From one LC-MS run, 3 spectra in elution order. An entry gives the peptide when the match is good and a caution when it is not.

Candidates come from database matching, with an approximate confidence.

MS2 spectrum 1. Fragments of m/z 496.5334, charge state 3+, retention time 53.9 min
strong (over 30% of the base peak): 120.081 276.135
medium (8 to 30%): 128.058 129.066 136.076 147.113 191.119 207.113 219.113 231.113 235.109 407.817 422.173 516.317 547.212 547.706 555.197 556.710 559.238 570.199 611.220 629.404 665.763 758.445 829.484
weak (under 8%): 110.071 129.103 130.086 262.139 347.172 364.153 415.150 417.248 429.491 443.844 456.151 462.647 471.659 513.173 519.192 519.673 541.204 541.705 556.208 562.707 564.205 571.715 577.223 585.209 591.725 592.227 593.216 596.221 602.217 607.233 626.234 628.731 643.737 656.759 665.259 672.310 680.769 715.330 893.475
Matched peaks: 110.071 imm(H) | 120.081 imm(F) | 129.066 b2 | 129.103 y1-H2O | 130.086 y1-NH3 | 147.113 y1 | 262.139 y2 | 276.135 b3 | 347.172 b4 | 422.173 y3 | 462.647 y7-NH3++ | 519.192 y8-NH3++ | 559.238 y4 | 562.707 y9-NH3++ | 672.310 y5
Top candidate: GAFASLSELHC(cam)DK and an iron(III) ion in place of three protons (+52.911 Da), position not fixed by the fragments (0.90)

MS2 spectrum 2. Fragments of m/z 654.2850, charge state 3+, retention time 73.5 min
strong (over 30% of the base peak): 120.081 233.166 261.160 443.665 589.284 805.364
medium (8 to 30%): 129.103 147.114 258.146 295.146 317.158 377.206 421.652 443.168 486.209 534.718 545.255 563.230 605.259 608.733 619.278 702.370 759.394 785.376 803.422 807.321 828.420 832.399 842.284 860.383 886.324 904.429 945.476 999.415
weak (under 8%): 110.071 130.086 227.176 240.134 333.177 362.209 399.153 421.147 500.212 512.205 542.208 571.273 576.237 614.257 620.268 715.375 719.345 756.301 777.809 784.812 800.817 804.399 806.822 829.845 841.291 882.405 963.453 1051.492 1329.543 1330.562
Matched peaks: 110.071 imm(H) | 120.081 imm(F) | 129.103 y1-H2O | 130.086 y1-NH3 | 147.114 y1 | 233.166 a2 | 258.146 y2-H2O | 261.160 b2 | 295.146 y5++ | 362.209 b3 | 377.206 y3 | 571.273 y5-H2O | 589.284 y5 | 702.370 y6 | 803.422 y7 | 963.453 y8
Top candidate: LFTFHADIC(cam)TLPDTEK plus an iron(III) ion in place of three protons (+52.911 Da), site not determined (0.90)

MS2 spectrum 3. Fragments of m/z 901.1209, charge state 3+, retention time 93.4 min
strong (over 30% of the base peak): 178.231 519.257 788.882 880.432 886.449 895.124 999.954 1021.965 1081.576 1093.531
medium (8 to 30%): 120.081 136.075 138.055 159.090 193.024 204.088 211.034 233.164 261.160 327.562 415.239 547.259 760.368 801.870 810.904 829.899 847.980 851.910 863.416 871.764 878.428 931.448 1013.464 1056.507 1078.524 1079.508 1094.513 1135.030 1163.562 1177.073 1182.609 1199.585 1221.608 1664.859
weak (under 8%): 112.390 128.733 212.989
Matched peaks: 120.081 imm(F) | 136.075 imm(Y) | 233.164 a2 | 261.160 b2 | 415.239 b4-H2O | 760.368 b13++ | 801.870 b14-H2O++ | 810.904 b14++ | 895.124 prec-H2O+++ | 1013.464 y17-NH3++ | 1021.965 y17++ | 1078.524 y18++ | 1081.576 y9 | 1135.030 y19++ | 1177.073 y20-NH3++ | 1182.609 y10 | 1664.859 y14
Top candidate: LFATLLPQDPTFHTPLDLYAYAR and a calcium ion in place of two protons (+37.947 Da), position not fixed by the fragments (0.40) / anything else (0.60)

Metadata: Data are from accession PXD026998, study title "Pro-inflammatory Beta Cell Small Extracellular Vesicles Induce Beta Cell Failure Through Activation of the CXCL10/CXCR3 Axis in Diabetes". The sample was obtained from Mus musculus. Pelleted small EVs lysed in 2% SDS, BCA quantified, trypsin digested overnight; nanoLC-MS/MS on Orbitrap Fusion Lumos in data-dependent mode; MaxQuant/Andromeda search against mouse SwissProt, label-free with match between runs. Proteolysis was carried out with trypsin. Spectra were acquired by HCD fragmentation; the instrument was Orbitrap Fusion Lumos.